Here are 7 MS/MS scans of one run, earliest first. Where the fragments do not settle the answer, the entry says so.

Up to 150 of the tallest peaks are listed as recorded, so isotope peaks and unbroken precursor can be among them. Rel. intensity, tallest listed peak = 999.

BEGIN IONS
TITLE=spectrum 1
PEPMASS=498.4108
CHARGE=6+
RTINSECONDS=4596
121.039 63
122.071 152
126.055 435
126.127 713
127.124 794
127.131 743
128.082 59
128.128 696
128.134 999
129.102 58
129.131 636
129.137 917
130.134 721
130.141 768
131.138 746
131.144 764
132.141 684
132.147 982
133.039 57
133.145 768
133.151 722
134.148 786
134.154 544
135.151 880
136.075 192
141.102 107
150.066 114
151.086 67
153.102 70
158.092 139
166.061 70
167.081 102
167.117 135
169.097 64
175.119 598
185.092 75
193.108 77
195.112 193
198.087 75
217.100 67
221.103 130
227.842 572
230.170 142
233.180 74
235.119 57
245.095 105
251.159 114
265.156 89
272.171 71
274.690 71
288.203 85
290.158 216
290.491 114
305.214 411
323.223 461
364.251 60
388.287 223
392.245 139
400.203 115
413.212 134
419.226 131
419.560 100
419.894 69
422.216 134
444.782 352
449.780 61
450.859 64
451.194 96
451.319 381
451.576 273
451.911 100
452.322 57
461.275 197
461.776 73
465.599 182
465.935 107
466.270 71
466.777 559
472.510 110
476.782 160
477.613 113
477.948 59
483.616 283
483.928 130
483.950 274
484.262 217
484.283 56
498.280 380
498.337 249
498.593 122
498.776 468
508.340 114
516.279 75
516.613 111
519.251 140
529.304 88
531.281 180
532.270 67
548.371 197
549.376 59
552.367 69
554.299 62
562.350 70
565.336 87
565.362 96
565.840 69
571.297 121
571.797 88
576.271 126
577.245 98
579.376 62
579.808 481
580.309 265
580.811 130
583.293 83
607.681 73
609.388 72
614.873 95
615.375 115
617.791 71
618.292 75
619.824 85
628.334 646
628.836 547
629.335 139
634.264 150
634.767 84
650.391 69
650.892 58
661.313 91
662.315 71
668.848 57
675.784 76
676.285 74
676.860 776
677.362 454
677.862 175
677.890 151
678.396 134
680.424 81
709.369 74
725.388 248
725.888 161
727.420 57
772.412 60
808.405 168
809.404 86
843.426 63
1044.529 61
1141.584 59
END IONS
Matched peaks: 175.12 y1 | 583.29 y5 | 808.41 y7 | 531.28 y9²⁺ | 579.81 y10²⁺ | 628.33 y11²⁺ | 419.23 y11³⁺ | 676.86 y12²⁺ | 451.58 y12³⁺ | 725.39 y13²⁺ | 483.93 y13³⁺ | 516.28 y14³⁺ | 392.25 b1 | 529.30 b2 | 265.16 b2²⁺ | 577.25 b8²⁺ | 634.26 b9²⁺ | 158.09 y1-NH3 | 1044.53 y9-NH3 | 1141.58 y10-NH3 | 571.30 y10-NH3²⁺ | 619.82 y11-NH3²⁺ | 843.43 b6-H3PO4 | 422.22 b6-H3PO4²⁺ | 675.78 b10-H2O²⁺ | 364.25 a1 | 305.21 whole tag | 126.13 tag reporter | 127.12 tag reporter | 127.13 tag reporter | 128.13 tag reporter | 128.13 tag reporter | 129.13 tag reporter | 129.14 tag reporter | 130.13 tag reporter | 130.14 tag reporter | 131.14 tag reporter | 131.14 tag reporter | 132.14 tag reporter | 132.15 tag reporter | 133.15 tag reporter | 133.15 tag reporter | 134.15 tag reporter | 134.15 tag reporter | 135.15 tag reporter | 419.56 y11³⁺ M+1 | 419.89 y11³⁺ M+2 | 451.91 y12³⁺ M+1 | 484.26 y13³⁺ M+1 | 516.61 y14³⁺ M+1 | 571.80 y10-NH3²⁺ M+1 | 580.31 y10²⁺ M+1 | 580.81 y10²⁺ M+2 | 628.84 y11²⁺ M+1 | 629.34 y11²⁺ M+2 | 634.77 b9²⁺ M+1 | 676.29 b10-H2O²⁺ M+1 | 677.36 y12²⁺ M+1 | 677.86 y12²⁺ M+2 | 725.89 y13²⁺ M+1 | 809.40 y7 M+1
Peptide matches:
#1 (tmtpro)-SHS(ph)GTSPDNTAPPPPPPRPQPSHSR (confidence 80%)
#2 (tmtpro)-SHSGTS(ph)PDNTAPPPPPPRPQPSHSR (confidence 10%)
#3 (tmtpro)-SHSGT(ph)SPDNTAPPPPPPRPQPSHSR (confidence 5%)

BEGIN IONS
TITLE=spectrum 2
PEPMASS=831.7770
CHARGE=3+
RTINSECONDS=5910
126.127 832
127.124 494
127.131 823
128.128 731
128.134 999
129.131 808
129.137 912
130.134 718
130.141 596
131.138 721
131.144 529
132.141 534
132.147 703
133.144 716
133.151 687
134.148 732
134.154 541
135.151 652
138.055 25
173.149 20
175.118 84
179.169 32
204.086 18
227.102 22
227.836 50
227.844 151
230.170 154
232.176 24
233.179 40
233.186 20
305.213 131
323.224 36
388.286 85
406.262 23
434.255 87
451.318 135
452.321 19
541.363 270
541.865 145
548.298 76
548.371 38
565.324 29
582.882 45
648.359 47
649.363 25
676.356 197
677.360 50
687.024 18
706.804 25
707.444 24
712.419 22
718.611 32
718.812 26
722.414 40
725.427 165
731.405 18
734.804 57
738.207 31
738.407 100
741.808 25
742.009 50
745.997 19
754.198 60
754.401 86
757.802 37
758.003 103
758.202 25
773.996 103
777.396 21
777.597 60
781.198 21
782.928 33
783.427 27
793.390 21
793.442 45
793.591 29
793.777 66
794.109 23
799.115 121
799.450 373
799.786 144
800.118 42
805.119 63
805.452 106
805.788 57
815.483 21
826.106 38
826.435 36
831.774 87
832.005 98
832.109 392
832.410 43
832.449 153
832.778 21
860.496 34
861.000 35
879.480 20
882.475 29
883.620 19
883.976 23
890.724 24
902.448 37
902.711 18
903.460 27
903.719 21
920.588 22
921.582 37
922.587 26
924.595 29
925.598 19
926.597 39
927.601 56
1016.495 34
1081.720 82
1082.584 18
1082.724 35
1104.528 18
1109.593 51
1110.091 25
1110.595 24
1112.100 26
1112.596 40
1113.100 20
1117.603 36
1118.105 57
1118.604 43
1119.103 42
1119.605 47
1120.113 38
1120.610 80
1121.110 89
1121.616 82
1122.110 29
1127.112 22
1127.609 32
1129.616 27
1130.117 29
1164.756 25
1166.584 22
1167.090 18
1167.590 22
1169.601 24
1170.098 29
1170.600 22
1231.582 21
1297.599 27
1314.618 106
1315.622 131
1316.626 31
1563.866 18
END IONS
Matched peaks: 451.32 y1 | 883.62 y2 | 1081.72 y4 | 541.36 y4²⁺ | 434.26 b1 | 548.30 b2 | 676.36 b3 | 902.45 b5 | 1016.50 b6 | 1231.58 b8 | 1164.76 y5-H3PO4 | 582.88 y5-H3PO4²⁺ | 860.50 y10-H3PO4²⁺ | 1314.62 b9-H3PO4 | 406.26 a1 | 648.36 a3 | 799.12 precursor-H3PO4³⁺ | 826.11 precursor-NH3³⁺ | 831.77 precursor³⁺ | 305.21 whole tag | 126.13 tag reporter | 127.12 tag reporter | 127.13 tag reporter | 128.13 tag reporter | 128.13 tag reporter | 129.13 tag reporter | 129.14 tag reporter | 130.13 tag reporter | 130.14 tag reporter | 131.14 tag reporter | 131.14 tag reporter | 132.14 tag reporter | 132.15 tag reporter | 133.14 tag reporter | 133.15 tag reporter | 134.15 tag reporter | 134.15 tag reporter | 135.15 tag reporter | 452.32 y1 M+1 | 541.87 y4²⁺ M+1 | 649.36 a3 M+1 | 677.36 b3 M+1 | 826.44 precursor-NH3³⁺ M+1 | 861.00 y10-H3PO4²⁺ M+1 | 1082.72 y4 M+1 | 1315.62 b9-H3PO4 M+1 | 1316.63 b9-H3PO4 M+2
Peptide matches:
#1 (tmtpro)-ENQPENSQT(ph)PTK(tmtpro)K(tmtpro) (confidence 98%)
Modifications: a TMTpro tag on the N-terminus, phosphorylation on T9, a TMTpro tag on K12 and a TMTpro tag on K13

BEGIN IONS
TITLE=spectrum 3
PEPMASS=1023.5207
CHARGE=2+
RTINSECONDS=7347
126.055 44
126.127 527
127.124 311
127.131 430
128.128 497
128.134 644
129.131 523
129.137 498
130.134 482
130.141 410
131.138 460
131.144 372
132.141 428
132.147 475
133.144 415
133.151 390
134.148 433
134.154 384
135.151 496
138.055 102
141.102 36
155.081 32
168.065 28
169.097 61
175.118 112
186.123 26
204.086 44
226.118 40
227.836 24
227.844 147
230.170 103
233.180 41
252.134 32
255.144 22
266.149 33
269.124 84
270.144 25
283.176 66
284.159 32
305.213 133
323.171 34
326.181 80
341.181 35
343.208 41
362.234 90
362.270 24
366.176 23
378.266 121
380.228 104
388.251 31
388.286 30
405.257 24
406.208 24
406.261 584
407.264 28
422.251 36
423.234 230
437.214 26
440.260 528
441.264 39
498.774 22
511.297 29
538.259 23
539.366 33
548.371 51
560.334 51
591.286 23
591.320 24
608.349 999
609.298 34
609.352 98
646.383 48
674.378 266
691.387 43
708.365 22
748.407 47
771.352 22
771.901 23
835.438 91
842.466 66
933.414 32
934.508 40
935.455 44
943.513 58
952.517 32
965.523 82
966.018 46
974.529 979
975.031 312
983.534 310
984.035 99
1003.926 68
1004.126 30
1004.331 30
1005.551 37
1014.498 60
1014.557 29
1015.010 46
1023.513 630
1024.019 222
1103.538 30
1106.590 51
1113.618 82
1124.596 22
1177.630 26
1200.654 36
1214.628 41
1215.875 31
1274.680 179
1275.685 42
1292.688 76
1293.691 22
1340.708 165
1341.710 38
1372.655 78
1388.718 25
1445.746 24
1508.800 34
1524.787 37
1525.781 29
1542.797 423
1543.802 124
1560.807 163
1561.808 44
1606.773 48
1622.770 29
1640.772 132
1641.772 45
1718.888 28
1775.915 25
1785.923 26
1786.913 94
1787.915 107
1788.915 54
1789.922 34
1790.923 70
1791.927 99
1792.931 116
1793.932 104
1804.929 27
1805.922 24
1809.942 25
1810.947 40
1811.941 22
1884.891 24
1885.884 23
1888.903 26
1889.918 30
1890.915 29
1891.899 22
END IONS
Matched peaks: 175.12 y1 | 343.21 y3 | 440.26 y4 | 511.30 y5 | 608.35 y6 | 933.41 y9 | 1372.66 y14 | 1640.77 y17 | 406.26 b1 | 560.33 b3 | 674.38 b4 | 842.47 b6 | 943.51 b7 | 1014.56 b8 | 1113.62 b9 | 1200.65 b10 | 1606.77 b14 | 326.18 y3-NH3 | 422.25 y4-H2O | 423.23 y4-NH3 | 591.32 y6-NH3 | 691.39 y7-H3PO4 | 771.35 y7-H2O | 748.41 y8-H3PO4 | 835.44 y9-H3PO4 | 934.51 y10-H3PO4 | 1005.55 y11-H3PO4 | 1106.59 y12-H3PO4 | 1177.63 y13-H3PO4 | 1274.68 y14-H3PO4 | 1388.72 y15-H3PO4 | 1445.75 y16-H3PO4 | 1542.80 y17-H3PO4 | 1622.77 y17-H2O | 771.90 y17-H3PO4²⁺ | 1340.71 b12-H3PO4 | 1508.80 b14-H3PO4 | 378.27 a1 | 646.38 a4 | 974.53 precursor-H3PO4²⁺ | 1023.51 precursor²⁺ | 141.10 int(PA-CO) | 155.08 int(PG) | 169.10 int(PA) | 252.13 int(PAT-H2O) | 266.15 int(PAP) | 269.12 int(PGN) | 270.14 int(PAT) | 341.18 int(PATA) | 366.18 int(PGNP) | 437.21 int(PGNPA) | 538.26 int(PGNPAT) | 305.21 whole tag | 126.13 tag reporter | 127.12 tag reporter | 127.13 tag reporter | 128.13 tag reporter | 128.13 tag reporter | 129.13 tag reporter | 129.14 tag reporter | 130.13 tag reporter | 130.14 tag reporter | 131.14 tag reporter | 131.14 tag reporter | 132.14 tag reporter | 132.15 tag reporter | 133.14 tag reporter | 133.15 tag reporter | 134.15 tag reporter | 134.15 tag reporter | 135.15 tag reporter | 407.26 b1 M+1 | 441.26 y4 M+1 | 609.35 y6 M+1 | 975.03 precursor-H3PO4²⁺ M+1 | 1024.02 precursor²⁺ M+1 | 1275.69 y14-H3PO4 M+1 | 1341.71 b12-H3PO4 M+1 | 1543.80 y17-H3PO4 M+1 | 1641.77 y17 M+1
Peptide matches:
#1 (tmtpro)-TPGNPATAVSGT(ph)PAPPAR (confidence 99%)
Modifications: a TMTpro tag on the N-terminus and phosphorylation on T12

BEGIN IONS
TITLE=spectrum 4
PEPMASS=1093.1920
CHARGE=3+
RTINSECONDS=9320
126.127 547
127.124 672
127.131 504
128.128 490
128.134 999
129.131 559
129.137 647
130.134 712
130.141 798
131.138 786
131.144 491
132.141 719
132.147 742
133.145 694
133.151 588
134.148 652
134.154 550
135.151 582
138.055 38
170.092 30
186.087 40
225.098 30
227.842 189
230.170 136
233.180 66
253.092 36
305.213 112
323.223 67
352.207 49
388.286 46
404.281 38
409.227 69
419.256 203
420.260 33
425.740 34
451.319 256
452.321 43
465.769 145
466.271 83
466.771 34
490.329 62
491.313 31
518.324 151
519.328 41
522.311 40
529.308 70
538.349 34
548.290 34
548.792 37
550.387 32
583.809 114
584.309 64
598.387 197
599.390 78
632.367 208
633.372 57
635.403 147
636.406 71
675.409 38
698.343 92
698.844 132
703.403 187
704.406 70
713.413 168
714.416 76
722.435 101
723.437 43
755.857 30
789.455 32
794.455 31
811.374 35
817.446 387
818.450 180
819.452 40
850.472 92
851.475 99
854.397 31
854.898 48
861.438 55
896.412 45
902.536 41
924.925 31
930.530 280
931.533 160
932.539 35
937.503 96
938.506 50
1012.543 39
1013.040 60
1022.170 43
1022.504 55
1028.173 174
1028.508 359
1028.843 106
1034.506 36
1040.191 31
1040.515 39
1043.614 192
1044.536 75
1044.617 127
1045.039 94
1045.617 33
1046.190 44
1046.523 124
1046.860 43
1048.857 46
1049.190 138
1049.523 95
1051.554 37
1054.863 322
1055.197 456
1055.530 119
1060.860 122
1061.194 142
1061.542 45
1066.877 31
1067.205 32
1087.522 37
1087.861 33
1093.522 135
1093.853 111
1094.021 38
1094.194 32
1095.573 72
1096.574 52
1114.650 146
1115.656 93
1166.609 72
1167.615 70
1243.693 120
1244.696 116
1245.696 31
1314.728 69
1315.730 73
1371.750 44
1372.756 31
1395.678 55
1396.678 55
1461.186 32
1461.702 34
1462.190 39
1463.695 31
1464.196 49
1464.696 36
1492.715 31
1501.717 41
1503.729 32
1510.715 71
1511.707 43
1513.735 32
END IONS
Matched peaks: 451.32 y1 | 598.39 y2 | 713.41 y3 | 850.47 y4 | 425.74 y4²⁺ | 937.50 y5 | 1095.57 y7 | 548.29 y7²⁺ | 1166.61 y8 | 583.81 y8²⁺ | 1395.68 y11 | 698.34 y11²⁺ | 1510.72 y12 | 755.86 y12²⁺ | 419.26 b1 | 518.32 b2 | 632.37 b3 | 703.40 b4 | 817.45 b5 | 930.53 b6 | 1043.61 b7 | 1114.65 b8 | 1243.69 b9 | 1314.73 b10 | 1371.75 b11 | 811.37 y13-NH3²⁺ | 854.40 y14-H3PO4²⁺ | 490.33 a2 | 675.41 a4 | 789.46 a5 | 902.54 a6 | 1087.52 precursor-NH3³⁺ | 186.09 int(NA) | 225.10 int(SH) | 253.09 int(HD) | 305.21 whole tag | 126.13 tag reporter | 127.12 tag reporter | 127.13 tag reporter | 128.13 tag reporter | 128.13 tag reporter | 129.13 tag reporter | 129.14 tag reporter | 130.13 tag reporter | 130.14 tag reporter | 131.14 tag reporter | 131.14 tag reporter | 132.14 tag reporter | 132.15 tag reporter | 133.15 tag reporter | 133.15 tag reporter | 134.15 tag reporter | 134.15 tag reporter | 135.15 tag reporter | 420.26 b1 M+1 | 452.32 y1 M+1 | 519.33 b2 M+1 | 548.79 y7²⁺ M+1 | 584.31 y8²⁺ M+1 | 599.39 y2 M+1 | 633.37 b3 M+1 | 698.84 y11²⁺ M+1 | 704.41 b4 M+1 | 714.42 y3 M+1 | 818.45 b5 M+1 | 819.45 b5 M+2 | 851.48 y4 M+1 | 854.90 y14-H3PO4²⁺ M+1 | 931.53 b6 M+1 | 932.54 b6 M+2 | 938.51 y5 M+1 | 1044.62 b7 M+1 | 1045.62 b7 M+2 | 1087.86 precursor-NH3³⁺ M+1 | 1096.57 y7 M+1 | 1115.66 b8 M+1 | 1167.62 y8 M+1 | 1244.70 b9 M+1 | 1245.70 b9 M+2 | 1315.73 b10 M+1 | 1372.76 b11 M+1 | 1396.68 y11 M+1 | 1511.71 y12 M+1
Peptide matches:
#1 (tmtpro)-NVNANLLAEAGTS(ph)QDGGDAGTSHDFK(tmtpro) (confidence 90%)
#2 (tmtpro)-NVNANLLAEAGT(ph)SQDGGDAGTSHDFK(tmtpro) (confidence 10%)
Modifications: a TMTpro tag on the N-terminus, phosphorylation on S13 and a TMTpro tag on K26

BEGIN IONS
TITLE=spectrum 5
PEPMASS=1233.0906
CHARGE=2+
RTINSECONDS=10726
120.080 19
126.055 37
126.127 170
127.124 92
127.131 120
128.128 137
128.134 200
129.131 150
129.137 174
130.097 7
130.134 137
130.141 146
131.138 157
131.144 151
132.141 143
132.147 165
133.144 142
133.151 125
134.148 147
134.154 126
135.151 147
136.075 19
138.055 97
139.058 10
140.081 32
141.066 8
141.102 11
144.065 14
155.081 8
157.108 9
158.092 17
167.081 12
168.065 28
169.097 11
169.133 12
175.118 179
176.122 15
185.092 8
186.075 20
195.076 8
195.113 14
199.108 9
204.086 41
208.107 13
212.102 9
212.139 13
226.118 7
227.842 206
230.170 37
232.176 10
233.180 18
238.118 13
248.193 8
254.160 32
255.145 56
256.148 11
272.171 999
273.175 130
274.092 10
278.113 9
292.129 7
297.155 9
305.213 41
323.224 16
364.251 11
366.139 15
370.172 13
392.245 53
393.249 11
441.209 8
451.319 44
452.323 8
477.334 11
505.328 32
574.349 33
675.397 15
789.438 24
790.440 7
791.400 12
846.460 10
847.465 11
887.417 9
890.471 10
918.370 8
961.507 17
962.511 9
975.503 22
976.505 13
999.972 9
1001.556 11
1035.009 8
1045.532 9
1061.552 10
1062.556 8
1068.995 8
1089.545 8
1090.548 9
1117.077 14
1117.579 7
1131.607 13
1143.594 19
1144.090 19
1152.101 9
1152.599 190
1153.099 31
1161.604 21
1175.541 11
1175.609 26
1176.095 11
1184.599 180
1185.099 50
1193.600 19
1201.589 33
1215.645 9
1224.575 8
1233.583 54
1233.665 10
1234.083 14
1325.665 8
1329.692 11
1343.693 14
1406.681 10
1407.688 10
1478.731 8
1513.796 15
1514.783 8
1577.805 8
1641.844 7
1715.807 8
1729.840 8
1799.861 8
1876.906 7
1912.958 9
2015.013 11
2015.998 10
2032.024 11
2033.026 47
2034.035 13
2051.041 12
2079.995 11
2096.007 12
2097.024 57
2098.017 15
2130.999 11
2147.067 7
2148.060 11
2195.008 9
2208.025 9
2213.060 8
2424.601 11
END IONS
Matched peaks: 175.12 y1 | 272.17 y2 | 791.40 y6 | 890.47 y7 | 961.51 y8 | 1131.61 y10 | 392.25 b1 | 505.33 b2 | 887.42 b5 | 157.11 y1-H2O | 158.09 y1-NH3 | 254.16 y2-H2O | 255.15 y2-NH3 | 370.17 y3-NH3 | 1729.84 y16-CH4SO | 574.35 b3-H3PO4 | 675.40 b4-H3PO4 | 789.44 b5-H3PO4 | 846.46 b6-H3PO4 | 975.50 b7-H3PO4 | 1089.55 b8-H3PO4 | 1406.68 b11-H3PO4 | 2096.01 b17-H3PO4 | 364.25 a1 | 477.33 a2 | 1224.58 precursor-NH3²⁺ | 292.13 int(QY) | 136.08 imm Y | 305.21 whole tag | 126.13 tag reporter | 127.12 tag reporter | 127.13 tag reporter | 128.13 tag reporter | 128.13 tag reporter | 129.13 tag reporter | 129.14 tag reporter | 130.13 tag reporter | 130.14 tag reporter | 131.14 tag reporter | 131.14 tag reporter | 132.14 tag reporter | 132.15 tag reporter | 133.14 tag reporter | 133.15 tag reporter | 134.15 tag reporter | 134.15 tag reporter | 135.15 tag reporter | 176.12 y1 M+1 | 256.15 y2-NH3 M+1 | 273.18 y2 M+1 | 393.25 b1 M+1 | 790.44 b5-H3PO4 M+1 | 847.47 b6-H3PO4 M+1 | 962.51 y8 M+1 | 976.51 b7-H3PO4 M+1 | 1090.55 b8-H3PO4 M+1 | 1407.69 b11-H3PO4 M+1
Peptide matches:
#1 (tmtpro)-SLS(ph)TNGENM(ox)GLAVQYLDPR (confidence 80%)
#2 (tmtpro)-SLST(ph)NGENM(ox)GLAVQYLDPR (confidence 20%)

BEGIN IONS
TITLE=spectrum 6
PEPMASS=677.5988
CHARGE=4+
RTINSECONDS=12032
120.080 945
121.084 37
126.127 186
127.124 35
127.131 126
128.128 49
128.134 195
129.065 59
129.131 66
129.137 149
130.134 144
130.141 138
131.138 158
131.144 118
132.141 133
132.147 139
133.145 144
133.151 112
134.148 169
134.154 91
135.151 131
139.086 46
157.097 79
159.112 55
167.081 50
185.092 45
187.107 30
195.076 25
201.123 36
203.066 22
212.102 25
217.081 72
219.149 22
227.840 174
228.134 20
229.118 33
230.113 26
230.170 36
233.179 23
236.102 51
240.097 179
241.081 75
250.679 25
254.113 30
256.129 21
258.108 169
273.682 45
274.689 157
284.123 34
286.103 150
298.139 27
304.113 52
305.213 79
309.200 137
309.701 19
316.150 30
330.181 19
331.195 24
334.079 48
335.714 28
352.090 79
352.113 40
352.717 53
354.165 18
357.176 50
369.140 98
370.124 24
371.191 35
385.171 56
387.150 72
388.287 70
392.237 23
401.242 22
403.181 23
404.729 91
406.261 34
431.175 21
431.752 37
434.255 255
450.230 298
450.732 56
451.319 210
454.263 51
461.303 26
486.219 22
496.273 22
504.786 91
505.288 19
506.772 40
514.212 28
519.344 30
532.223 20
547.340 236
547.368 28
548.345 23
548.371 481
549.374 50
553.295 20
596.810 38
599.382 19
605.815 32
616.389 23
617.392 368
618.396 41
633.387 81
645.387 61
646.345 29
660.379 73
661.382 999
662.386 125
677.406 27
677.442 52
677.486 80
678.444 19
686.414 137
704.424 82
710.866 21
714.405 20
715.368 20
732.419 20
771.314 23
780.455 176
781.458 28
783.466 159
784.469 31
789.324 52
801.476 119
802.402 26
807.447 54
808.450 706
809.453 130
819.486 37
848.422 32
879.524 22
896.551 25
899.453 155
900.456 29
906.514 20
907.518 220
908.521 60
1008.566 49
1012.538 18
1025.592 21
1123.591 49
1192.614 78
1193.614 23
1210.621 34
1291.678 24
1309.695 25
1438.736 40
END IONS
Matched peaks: 451.32 y1 | 548.37 y2 | 274.69 y2²⁺ | 715.37 y3 | 802.40 y4 | 899.45 y5 | 450.23 y5²⁺ | 1012.54 y6 | 506.77 y6²⁺ | 434.26 b1 | 547.34 b2 | 661.38 b3 | 808.45 b4 | 907.52 b5 | 1008.57 b6 | 1123.59 b7 | 1210.62 b8 | 1309.70 b9 | 1438.74 b10 | 617.39 y3-H3PO4 | 309.20 y3-H3PO4²⁺ | 704.42 y4-H3PO4 | 352.72 y4-H3PO4²⁺ | 801.48 y5-H3PO4 | 401.24 y5-H3PO4²⁺ | 1192.61 b8-H2O | 1291.68 b9-H2O | 406.26 a1 | 519.34 a2 | 633.39 a3 | 780.46 a4 | 879.52 a5 | 157.10 int(PS-CO) | 159.11 int(SV-CO) | 167.08 int(PS-H2O) | 185.09 int(PS) | 187.11 int(SV) | 201.12 int(VT) | 203.07 int(DS) | 217.08 int(TD) | 228.13 int(LN) | 229.12 int(VE) | 230.11 int(EQ-CO) | 240.10 int(EQ-H2O) | 258.11 int(EQ) | 286.10 int(TDS-H2O) | 298.14 int(VTD-H2O) | 304.11 int(TDS) | 316.15 int(VTD) | 334.08 int(PSS(ph)-H2O) | 352.09 int(PSS(ph)) | 357.18 int(VEQ) | 369.14 int(EQE-H2O) | 371.19 int(QEL) | 387.15 int(EQE) | 403.18 int(VTDS) | 431.18 int(DSVE) | 486.22 int(VEQE) | 120.08 imm F | 305.21 whole tag | 126.13 tag reporter | 127.12 tag reporter | 127.13 tag reporter | 128.13 tag reporter | 128.13 tag reporter | 129.13 tag reporter | 129.14 tag reporter | 130.13 tag reporter | 130.14 tag reporter | 131.14 tag reporter | 131.14 tag reporter | 132.14 tag reporter | 132.15 tag reporter | 133.15 tag reporter | 133.15 tag reporter | 134.15 tag reporter | 134.15 tag reporter | 135.15 tag reporter | 121.08 imm F M+1 | 309.70 y3-H3PO4²⁺ M+1 | 450.73 y5²⁺ M+1 | 548.35 b2 M+1 | 549.37 y2 M+1 | 618.40 y3-H3PO4 M+1 | 662.39 b3 M+1 | 781.46 a4 M+1 | 809.45 b4 M+1 | 900.46 y5 M+1 | 908.52 b5 M+1 | 1193.61 b8-H2O M+1
Peptide matches:
#1 (tmtpro)-ELNFVTDSVEQELPSS(ph)PK(tmtpro) (confidence 99%)
Modifications: a TMTpro tag on the N-terminus, phosphorylation on S16 and a TMTpro tag on K18

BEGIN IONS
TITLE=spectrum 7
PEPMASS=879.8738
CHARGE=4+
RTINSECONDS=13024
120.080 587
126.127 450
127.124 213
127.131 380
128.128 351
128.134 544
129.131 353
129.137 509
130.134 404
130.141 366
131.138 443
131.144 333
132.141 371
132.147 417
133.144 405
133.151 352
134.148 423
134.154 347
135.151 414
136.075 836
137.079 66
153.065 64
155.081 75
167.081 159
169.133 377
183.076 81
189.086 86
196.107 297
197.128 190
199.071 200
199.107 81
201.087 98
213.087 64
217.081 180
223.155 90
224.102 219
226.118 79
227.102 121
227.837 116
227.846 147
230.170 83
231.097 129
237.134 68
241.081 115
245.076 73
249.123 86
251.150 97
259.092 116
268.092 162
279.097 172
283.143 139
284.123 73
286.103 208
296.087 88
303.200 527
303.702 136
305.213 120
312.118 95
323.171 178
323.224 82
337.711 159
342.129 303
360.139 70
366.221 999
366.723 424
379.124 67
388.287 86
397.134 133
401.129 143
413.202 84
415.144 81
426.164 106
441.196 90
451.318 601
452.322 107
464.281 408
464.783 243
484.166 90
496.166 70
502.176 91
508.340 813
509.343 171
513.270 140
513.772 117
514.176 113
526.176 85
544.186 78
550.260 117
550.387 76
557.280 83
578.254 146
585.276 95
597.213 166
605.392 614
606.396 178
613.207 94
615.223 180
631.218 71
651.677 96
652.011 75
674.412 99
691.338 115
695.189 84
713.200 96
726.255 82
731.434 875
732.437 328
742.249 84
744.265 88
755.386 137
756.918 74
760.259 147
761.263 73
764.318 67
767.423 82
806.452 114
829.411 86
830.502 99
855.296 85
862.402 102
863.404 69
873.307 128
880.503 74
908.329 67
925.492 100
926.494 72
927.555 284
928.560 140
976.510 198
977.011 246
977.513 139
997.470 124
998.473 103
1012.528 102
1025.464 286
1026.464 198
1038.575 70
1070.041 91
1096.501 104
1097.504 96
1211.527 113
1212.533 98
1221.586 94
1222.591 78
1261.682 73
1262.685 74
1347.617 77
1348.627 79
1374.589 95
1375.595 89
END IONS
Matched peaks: 451.32 y1 | 508.34 y2 | 605.39 y3 | 303.20 y3²⁺ | 829.41 y5 | 513.27 y7²⁺ | 201.09 b2 | 713.20 b6 | 674.41 y4-H3PO4 | 337.71 y4-H3PO4²⁺ | 731.43 y5-H3PO4 | 366.22 y5-H3PO4²⁺ | 830.50 y6-H3PO4 | 927.56 y7-H3PO4 | 464.28 y7-H3PO4²⁺ | 1261.68 y11-H3PO4 | 976.51 y17-H3PO4²⁺ | 183.08 b2-H2O | 312.12 b3-H2O | 514.18 b5-H3PO4 | 615.22 b6-H3PO4 | 695.19 b6-H2O | 744.27 b7-H3PO4 | 873.31 b8-H3PO4 | 155.08 int(PG) | 169.13 int(PV-CO) | 189.09 int(SE-CO) | 197.13 int(PV) | 199.07 int(SE-H2O) | 199.11 int(PE-CO) | 213.09 int(TE-H2O) | 217.08 int(SE) | 223.16 int(HL-CO) | 227.10 int(PE) | 231.10 int(TE) | 237.13 int(VH) | 241.08 int(EE-H2O) | 245.08 int(ED) | 251.15 int(HL) | 259.09 int(EE) | 279.10 int(YD) | 284.12 int(DAP) | 342.13 int(PED) | 360.14 int(TEE) | 426.16 int(FYD) | 441.20 int(PEDV) | 578.25 int(PEDVH) | 691.34 int(PEDVHL) | 120.08 imm F | 136.08 imm Y | 305.21 whole tag | 126.13 tag reporter | 127.12 tag reporter | 127.13 tag reporter | 128.13 tag reporter | 128.13 tag reporter | 129.13 tag reporter | 129.14 tag reporter | 130.13 tag reporter | 130.14 tag reporter | 131.14 tag reporter | 131.14 tag reporter | 132.14 tag reporter | 132.15 tag reporter | 133.14 tag reporter | 133.15 tag reporter | 134.15 tag reporter | 134.15 tag reporter | 135.15 tag reporter | 137.08 imm Y M+1 | 303.70 y3²⁺ M+1 | 366.72 y5-H3PO4²⁺ M+1 | 452.32 y1 M+1 | 464.78 y7-H3PO4²⁺ M+1 | 509.34 y2 M+1 | 513.77 y7²⁺ M+1 | 606.40 y3 M+1 | 732.44 y5-H3PO4 M+1 | 928.56 y7-H3PO4 M+1 | 977.01 y17-H3PO4²⁺ M+1 | 977.51 y17-H3PO4²⁺ M+2 | 1262.69 y11-H3PO4 M+1
Peptide matches:
#1 (ac)-ASES(ph)DTEEFYDAPEDVHLGGGYPVGS(ph)PGK(tmtpro) (confidence 70%)
#2 (ac)-AS(ph)ESDTEEFYDAPEDVHLGGGYPVGS(ph)PGK(tmtpro) (confidence 20%)

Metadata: Species of origin: Homo sapiens. The sample: method: TMTpro 18-plex, Orbitrap HCD MS2. The digest was prepared with trypsin. For these spectra the fragmentation method was HCD.